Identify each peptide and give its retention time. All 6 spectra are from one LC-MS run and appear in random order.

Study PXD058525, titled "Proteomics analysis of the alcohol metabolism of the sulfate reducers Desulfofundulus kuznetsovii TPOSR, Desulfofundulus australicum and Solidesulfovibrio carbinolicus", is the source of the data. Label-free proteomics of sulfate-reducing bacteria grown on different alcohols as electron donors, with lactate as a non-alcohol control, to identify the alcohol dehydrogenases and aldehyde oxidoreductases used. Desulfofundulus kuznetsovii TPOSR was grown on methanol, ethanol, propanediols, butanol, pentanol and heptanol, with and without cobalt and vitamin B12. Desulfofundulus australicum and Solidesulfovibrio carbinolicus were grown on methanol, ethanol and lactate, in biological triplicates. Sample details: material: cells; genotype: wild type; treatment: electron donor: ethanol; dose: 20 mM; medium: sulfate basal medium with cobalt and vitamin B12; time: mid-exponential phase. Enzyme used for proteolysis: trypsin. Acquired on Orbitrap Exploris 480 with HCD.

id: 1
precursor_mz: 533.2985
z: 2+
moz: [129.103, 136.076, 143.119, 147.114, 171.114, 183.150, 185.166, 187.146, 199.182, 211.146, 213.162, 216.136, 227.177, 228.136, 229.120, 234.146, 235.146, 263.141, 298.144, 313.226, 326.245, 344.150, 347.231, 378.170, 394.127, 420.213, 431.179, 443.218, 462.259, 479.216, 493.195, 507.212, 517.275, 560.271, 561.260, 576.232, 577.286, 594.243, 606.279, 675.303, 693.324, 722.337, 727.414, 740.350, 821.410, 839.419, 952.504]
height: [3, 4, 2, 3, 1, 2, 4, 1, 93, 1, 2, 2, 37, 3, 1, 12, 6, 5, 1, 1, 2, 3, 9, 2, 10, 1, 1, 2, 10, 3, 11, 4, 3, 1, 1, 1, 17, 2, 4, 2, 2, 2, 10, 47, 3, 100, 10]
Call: LIVYDDLSK
Conf.: firm, 99%
Alternatives: none in contention
Annotated peaks:
129.103,y1-18
136.076,imm. Y
147.114,y1
185.166,internal IV-28
199.182,a2
213.162,internal IV
216.136,y2-18
227.177,b2
229.120,internal DL
234.146,y2
235.146,internal VY-28
263.141,internal VY
326.245,b3
344.150,internal DDL
347.231,y3
378.170,internal VYD
394.127,internal YDD
420.213,y7^2
431.179,internal DDLS
462.259,y4
493.195,internal VYDD
507.212,internal YDDL
577.286,y5
722.337,y6-18
740.350,y6
821.410,y7-18
839.419,y7
952.504,y8
Eluted at 27.5 min

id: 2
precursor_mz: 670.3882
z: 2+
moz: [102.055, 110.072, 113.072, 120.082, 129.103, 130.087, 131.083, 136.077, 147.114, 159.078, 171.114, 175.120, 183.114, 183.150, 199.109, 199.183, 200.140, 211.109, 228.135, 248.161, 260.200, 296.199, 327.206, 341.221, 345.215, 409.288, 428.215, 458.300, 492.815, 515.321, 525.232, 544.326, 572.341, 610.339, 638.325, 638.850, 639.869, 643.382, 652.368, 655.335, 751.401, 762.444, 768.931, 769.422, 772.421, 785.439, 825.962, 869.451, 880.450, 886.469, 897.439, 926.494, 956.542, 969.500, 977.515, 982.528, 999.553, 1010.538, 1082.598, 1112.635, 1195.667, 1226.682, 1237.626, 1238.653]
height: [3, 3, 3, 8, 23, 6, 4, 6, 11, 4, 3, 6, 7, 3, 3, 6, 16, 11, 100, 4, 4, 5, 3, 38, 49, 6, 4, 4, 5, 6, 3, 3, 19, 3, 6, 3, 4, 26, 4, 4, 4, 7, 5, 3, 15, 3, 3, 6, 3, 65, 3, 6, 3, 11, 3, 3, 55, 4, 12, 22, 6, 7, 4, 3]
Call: INILNEAGGLPTK
Conf.: firm, 99%
Alternatives: none in contention
Annotated peaks:
102.055,imm. E
129.103,y1-18
130.087,y1-17
147.114,y1
171.114,internal GL
199.109,internal PT
200.140,a2
211.109,b2-17
228.135,b2
248.161,y2
327.206,y3-18
341.221,b3
345.215,y3
428.215,internal LNEA
458.300,y4
515.321,y5
572.341,y6
643.382,y7
751.401,b7-17
772.421,y8
886.469,y9
982.528,y10-17
999.553,y10
1112.635,y11
1226.682,y12
Eluted at 27.4 min

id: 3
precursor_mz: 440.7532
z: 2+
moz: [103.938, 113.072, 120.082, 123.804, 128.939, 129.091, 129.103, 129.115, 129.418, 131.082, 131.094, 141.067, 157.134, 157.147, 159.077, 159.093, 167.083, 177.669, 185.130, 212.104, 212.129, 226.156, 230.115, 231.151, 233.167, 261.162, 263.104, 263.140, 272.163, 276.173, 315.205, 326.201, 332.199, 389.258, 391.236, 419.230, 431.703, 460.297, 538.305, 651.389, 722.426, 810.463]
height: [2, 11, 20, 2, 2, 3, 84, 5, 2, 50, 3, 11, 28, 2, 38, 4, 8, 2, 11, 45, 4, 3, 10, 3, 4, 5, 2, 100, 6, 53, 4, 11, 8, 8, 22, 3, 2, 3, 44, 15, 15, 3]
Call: ASAIFKPF
Conf.: firm, 99%
Alternatives: none in contention
Annotated peaks:
120.082,imm. F
131.082,a2
141.067,b2-18
157.134,internal AI-28
159.077,b2
185.130,internal AI
212.104,b3-18
226.156,internal KP
230.115,b3
233.167,internal IF-28
261.162,internal IF
263.140,y2
272.163,internal SAI
276.173,internal FK
326.201,y5^2
332.199,internal AIF
389.258,internal IFK
391.236,y3
419.230,internal SAIF
460.297,internal AIFK
538.305,y4
651.389,y5
722.426,y6
Eluted at 28.9 min

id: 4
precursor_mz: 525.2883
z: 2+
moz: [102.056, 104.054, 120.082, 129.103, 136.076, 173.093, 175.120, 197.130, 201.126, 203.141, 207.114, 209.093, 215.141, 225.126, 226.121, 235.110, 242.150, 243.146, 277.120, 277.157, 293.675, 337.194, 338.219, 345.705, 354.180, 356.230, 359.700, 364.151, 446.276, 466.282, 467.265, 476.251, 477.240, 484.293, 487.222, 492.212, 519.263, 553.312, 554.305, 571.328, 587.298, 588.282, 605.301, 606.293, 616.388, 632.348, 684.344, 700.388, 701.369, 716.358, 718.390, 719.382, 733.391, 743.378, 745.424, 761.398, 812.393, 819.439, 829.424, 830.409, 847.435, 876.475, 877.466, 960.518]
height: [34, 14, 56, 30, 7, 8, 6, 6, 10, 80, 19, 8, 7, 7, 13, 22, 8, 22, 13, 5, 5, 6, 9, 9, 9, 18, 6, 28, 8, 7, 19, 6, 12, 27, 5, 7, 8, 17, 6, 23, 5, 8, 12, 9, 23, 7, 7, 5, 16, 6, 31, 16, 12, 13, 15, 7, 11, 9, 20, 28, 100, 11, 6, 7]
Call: NKLQSFELA
Conf.: firm, 99%
Alternatives: none in contention
Annotated peaks:
102.056,imm. E
120.082,imm. F
203.141,y2
207.114,internal SF-28
226.121,b2-17
235.110,internal SF
242.150,internal LQ
243.146,b2
277.120,internal FE
277.157,b5-18^2
338.219,b3-18
356.230,b3
359.700,b6^2
364.151,internal SFE
466.282,b4-18
467.265,b4-17
476.251,internal LQSF
477.240,internal SFEL
484.293,b4
492.212,internal QSFE
553.312,b5-18
571.328,b5
700.388,b6-18
701.369,b6-17
718.390,b6
819.439,a7
829.424,b7-18
830.409,b7-17
847.435,b7
960.518,b8
Eluted at 25.0 min

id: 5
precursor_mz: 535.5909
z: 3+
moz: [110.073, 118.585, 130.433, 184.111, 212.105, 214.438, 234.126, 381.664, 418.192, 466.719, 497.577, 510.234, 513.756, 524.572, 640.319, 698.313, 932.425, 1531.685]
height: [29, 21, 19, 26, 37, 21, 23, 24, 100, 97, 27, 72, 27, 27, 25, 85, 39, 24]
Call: NPNFISPHNFMMR
Conf.: firm, 99%
Alternatives: none in contention
Annotated peaks:
110.073,imm. H
184.111,a2
212.105,b2
418.192,y6^2
466.719,y7^2
497.577,y12^3
510.234,y8^2
640.319,y10^2
698.313,y5
932.425,y7
Eluted at 37.7 min

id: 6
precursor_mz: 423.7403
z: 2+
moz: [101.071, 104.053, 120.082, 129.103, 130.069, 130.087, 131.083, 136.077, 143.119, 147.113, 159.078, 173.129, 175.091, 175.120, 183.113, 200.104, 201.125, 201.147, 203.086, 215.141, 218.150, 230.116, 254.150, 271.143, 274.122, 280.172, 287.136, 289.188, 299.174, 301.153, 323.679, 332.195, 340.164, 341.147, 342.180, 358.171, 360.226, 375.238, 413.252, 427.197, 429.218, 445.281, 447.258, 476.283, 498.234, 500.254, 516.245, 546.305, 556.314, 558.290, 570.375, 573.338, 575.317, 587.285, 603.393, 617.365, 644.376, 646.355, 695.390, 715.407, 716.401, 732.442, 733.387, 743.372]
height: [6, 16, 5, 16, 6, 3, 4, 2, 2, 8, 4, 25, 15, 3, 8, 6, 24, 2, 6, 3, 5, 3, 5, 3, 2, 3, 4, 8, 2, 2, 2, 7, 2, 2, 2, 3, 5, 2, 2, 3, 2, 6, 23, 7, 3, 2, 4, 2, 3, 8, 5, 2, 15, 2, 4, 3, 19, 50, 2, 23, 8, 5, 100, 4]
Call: ISAQSAAAK
Conf.: firm, 99%
Alternatives: none in contention
Annotated peaks:
101.071,imm. Q
129.103,y1-18
130.087,y1-17
131.083,internal SA-28
147.113,y1
159.078,internal SA
173.129,a2
183.113,b2-18
200.104,internal AQ
201.125,b2
218.150,y2
230.116,internal SAA
254.150,b3-18
287.136,internal SAQ
289.188,y3
301.153,internal SAAA
323.679,y7^2
358.171,internal AQSA
360.226,y4
447.258,y5
558.290,b6
575.317,y6
646.355,y7
733.387,y8
Eluted at 8.0 min